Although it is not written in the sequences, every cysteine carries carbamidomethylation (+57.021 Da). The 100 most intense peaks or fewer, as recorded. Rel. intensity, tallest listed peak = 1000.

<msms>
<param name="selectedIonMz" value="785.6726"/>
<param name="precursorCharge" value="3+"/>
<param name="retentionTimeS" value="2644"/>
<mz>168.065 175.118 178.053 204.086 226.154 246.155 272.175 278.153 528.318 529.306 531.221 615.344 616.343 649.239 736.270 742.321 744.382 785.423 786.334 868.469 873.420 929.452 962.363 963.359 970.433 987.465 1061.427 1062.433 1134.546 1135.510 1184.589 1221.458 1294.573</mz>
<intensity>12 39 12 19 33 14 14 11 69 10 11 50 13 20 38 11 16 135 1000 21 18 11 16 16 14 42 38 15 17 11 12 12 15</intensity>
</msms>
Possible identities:
  CCKAESPEVCFNEESPKIGN | high, 99%
Formula: C96H151N27O36S3
Mass error: -0.7 ppm
Explained intensity: 25%
Bonds covered: 10 of 19
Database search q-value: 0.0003
Source protein: Afamin (AFM, P43652)
Position in protein: 580-599
Protein's organism: Homo sapiens
Measured neutral mass: 2353.996 Da
Order not fixed by the main ion series: C1-E5, P7-E8, P16-N20
Explained peaks: y5 = 528.318, y6 = 615.344, y9 = 987.465, b9 = 1061.427, b6 = 736.270, internal-PK = 226.154, b5 = 649.239, y8 = 873.420, y10 = 1134.546, y7 = 744.382, b8 = 962.363, b8+i = 963.359, y11 = 1294.573, b9+i = 1062.433, y9-NH3 = 970.433, y6+i = 616.343, b10 = 1221.458, b9²⁺ = 531.221

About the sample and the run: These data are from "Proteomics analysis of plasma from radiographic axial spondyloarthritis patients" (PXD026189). The biological source of the sample is Homo sapiens. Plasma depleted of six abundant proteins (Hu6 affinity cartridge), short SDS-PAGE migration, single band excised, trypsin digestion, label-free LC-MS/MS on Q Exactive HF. Sample conditions: material: depleted plasma; time: baseline; treatment: none (pre-treatment); clinical group: axial spondyloarthritis, non-responder. Digestion: trypsin. For these measurements the instrument was Q Exactive HF.